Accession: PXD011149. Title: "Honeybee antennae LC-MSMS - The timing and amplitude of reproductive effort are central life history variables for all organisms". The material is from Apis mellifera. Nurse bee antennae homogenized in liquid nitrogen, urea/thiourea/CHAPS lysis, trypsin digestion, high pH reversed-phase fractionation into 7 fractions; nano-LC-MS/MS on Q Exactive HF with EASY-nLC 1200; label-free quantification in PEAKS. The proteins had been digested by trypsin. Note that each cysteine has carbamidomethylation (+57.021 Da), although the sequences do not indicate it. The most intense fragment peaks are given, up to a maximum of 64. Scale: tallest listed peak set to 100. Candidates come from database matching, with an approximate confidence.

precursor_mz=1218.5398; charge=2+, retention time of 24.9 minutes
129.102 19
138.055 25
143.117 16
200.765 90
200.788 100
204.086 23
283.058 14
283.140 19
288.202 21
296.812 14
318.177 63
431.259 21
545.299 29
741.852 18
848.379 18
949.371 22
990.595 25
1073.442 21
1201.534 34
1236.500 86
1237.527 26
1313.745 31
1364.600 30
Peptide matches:
- GIANECIENAKGETDECNIGNK - 60%
Measured neutral mass: 2435.065 Da
Peak annotations:
1236.500 y11
318.177 y3
1364.600 y12
545.299 y5
431.259 y4
129.102 y1-H2O
143.117 a2